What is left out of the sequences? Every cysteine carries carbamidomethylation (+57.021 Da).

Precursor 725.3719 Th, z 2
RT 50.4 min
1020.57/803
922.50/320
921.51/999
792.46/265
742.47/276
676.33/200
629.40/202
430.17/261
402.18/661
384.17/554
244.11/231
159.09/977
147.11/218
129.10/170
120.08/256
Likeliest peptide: ADGWVEGAAAYLVK
Match probability: 0.90
Other possibilities: none close
Modifications: none; Precursor error: -0.5 ppm; Matched intensity: 68%; Bonds covered: 4 of 13; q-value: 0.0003; Protein: DUF445 domain-containing protein (RAM_02160, A0A9R0U5V5); Protein positions: 359-372; Precursor neutral mass: 1448.729 Da
Peak labels: 921.51 [y9], 159.09 [imm W], 1020.57 [y10], 402.18 [a4], 792.46 [y8], 430.17 [b4], 147.11 [y1], 129.10 [y1-H2O]

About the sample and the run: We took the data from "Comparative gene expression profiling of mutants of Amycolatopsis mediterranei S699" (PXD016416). In terms of species, the sample is from Amycolatopsis mediterranei S699. Sample details: material: cells. Proteins were proteolysed with trypsin. What were the spectra measured on? Q Exactive.